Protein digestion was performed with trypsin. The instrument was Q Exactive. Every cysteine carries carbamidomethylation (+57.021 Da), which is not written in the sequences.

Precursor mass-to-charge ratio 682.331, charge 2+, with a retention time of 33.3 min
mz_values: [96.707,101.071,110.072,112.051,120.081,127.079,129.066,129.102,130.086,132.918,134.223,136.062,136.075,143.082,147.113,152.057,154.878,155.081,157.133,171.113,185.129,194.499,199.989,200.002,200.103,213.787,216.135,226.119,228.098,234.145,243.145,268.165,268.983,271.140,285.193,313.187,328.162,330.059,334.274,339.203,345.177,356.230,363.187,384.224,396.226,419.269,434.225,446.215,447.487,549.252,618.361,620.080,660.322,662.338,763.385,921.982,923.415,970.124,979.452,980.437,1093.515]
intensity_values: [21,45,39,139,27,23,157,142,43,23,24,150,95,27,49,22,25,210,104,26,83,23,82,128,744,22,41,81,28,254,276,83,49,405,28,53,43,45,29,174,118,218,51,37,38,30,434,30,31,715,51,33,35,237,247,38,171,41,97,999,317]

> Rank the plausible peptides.
AGAALGCTIN[Deamidated]AESK (0.99)

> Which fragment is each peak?
101.071 = a2; 129.066 = b2; 129.102 = y1-H2O; 130.086 = y1-NH3; 143.082 = internal AA; 147.113 = y1; 157.133 = internal AL-CO; 171.113 = internal LG; 185.129 = internal AL; 200.103 = b3; 216.135 = y2-H2O; 234.145 = y2; 243.145 = a4; 271.140 = b4; 313.187 = internal GAAL; 345.177 = y3-H2O; 356.230 = a5; 363.187 = y3; 384.224 = b5; 434.225 = y4; 549.252 = y5; 662.338 = y6; 763.385 = y7; 923.415 = y8; 980.437 = y9; 1093.515 = y10

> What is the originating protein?
Aspartyl/glutamyl-tRNA(Asn/Gln) amidotransferase subunit B (gatB, A0A0B7GYJ2, Treponema phagedenis), residues 69 to 82.